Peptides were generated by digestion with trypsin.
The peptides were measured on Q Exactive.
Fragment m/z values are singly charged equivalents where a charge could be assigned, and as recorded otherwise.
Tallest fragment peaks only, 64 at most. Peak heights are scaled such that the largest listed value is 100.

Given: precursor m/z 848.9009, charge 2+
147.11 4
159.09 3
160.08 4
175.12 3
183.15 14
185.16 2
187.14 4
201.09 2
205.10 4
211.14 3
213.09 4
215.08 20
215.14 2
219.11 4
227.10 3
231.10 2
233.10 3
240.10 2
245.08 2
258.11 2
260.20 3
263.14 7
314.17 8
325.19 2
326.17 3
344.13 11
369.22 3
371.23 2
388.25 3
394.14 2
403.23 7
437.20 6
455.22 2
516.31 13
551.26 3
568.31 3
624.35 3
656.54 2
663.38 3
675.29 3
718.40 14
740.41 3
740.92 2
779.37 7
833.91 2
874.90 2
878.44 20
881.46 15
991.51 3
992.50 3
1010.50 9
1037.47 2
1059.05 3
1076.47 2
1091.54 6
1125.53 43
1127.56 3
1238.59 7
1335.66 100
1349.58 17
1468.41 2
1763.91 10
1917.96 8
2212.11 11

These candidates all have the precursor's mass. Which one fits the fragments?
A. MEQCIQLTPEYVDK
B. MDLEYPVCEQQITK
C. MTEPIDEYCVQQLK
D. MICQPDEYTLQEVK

C, i.e. MTEPIDEYCVQQLK. Matched b and y ions: 1 for A, 1 for B, 11 for C and 1 for D.

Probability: 99%
What each peak is: 147.11: y1, 183.15: int(PI-CO), 205.10: a2, 211.14: int(PI), 213.09: int(TE-H2O), 215.08: b2-H2O, 227.10: int(EP), 231.10: int(TE), 233.10: b2, 245.08: int(DE), 260.20: y2, 326.17: int(PID), 344.13: b3-H2O, 371.23: y3-NH3, 388.25: y3, 455.22: int(EPID), 516.31: y4, 718.40: y6, 881.46: y7, 992.50: y8-H2O, 1010.50: y8, 1125.53: y9, 1238.59: y10, 1335.66: y11